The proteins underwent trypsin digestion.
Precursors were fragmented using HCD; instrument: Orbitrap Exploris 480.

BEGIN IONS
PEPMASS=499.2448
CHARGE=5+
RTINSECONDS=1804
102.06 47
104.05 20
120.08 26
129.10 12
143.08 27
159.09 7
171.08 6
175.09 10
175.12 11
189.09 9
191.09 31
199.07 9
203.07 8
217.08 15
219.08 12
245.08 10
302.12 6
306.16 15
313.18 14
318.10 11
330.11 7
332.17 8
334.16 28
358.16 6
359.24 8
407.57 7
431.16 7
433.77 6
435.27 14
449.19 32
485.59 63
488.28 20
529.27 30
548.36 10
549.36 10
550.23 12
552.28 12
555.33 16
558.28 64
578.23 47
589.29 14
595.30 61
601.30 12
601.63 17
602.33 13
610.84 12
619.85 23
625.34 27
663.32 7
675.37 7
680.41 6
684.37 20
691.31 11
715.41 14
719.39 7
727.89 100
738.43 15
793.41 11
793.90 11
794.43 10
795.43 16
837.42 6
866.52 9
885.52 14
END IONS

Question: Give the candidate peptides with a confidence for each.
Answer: FWDEIESMSEEDKKIHEAIR
How sure: very high, 99%

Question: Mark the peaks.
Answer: {"imm. E": 102.06, "imm. M": 104.05, "imm. F": 120.08, "imm. W": 159.09, "y(1)": 175.12, "internal ES-CO": 189.09, "internal SM-CO": 191.09, "internal ES-H2O": 199.07, "internal ES": 217.08, "internal SM": 219.08, "internal DE": 245.08, "internal WD": 302.12, "a(2)": 306.16, "y(5) 2+": 313.18, "b(2)": 334.16, "internal DEI": 358.16, "y(3)": 359.24, "internal WDE": 431.16, "y(7) 2+": 433.77, "b(3)": 449.19, "y(12) 3+": 485.59, "y(4)": 488.28, "y(13) 3+": 529.27, "a(4)": 550.23, "y(9) 2+": 555.33, "y(14) 3+": 558.28, "b(4)": 578.23, "y(15) 3+": 601.30, "y(15) 3+ M+1": 601.63, "y(10)-H2O 2+": 610.84, "y(10) 2+": 619.85, "y(5)": 625.34, "a(5)": 663.32, "y(11)-H2O 2+": 675.37, "y(11) 2+": 684.37, "b(5)": 691.31, "y(12) 2+": 727.89, "y(6)": 738.43, "y(13) 2+": 793.41, "y(13) 2+ M+1": 793.90, "y(7)": 866.52}
Likely co-fragmented peptide: SDDMIIFR, charge 2, m/z 498.75; its peaks: b(2) 203.07, b(3) 318.10, y(3) 435.27, y(4) 548.36, y(6) 794.43